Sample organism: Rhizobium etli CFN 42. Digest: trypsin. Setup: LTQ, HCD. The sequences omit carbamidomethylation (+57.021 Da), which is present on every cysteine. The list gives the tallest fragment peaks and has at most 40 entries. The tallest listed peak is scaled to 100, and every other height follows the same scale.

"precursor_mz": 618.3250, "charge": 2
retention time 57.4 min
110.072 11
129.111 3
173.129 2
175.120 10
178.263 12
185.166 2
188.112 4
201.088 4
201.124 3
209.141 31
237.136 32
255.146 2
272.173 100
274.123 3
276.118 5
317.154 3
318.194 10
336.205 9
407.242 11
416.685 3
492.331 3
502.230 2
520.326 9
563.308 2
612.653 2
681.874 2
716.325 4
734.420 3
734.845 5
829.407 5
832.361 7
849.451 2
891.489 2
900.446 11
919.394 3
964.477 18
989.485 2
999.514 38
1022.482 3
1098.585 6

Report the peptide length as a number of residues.
It contains 11 residues.

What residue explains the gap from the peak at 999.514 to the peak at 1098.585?
Subtraction gives 99.071, which matches the residue mass of valine (V) (99.068).

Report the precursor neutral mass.
1234.635 Da, where the mass equals 2 times (m/z − 1.00728).

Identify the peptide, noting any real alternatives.
HVVAIVDDDPR, probability 99%

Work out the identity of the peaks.
110.072: imm(H); 175.120: y1; 209.141: a2; 237.136: b2; 255.146: y2-NH3; 272.173: y2; 318.194: b3-H2O; 336.205: b3; 407.242: b4; 492.331: a5; 502.230: y4; 520.326: b5; 716.325: y6; 734.420: b7; 829.407: y7; 849.451: b8; 900.446: y8; 964.477: b9; 999.514: y9; 1098.585: y10

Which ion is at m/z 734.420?
The annotation at m/z 734.420 is b7, which stands for the first 7 residues (HVVAIVD), charge 1+.

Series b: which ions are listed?
b2, b3, b4, b5, b7, b8 and b9.

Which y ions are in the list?
y1, y2, y4, y6, y7, y8, y9 and y10.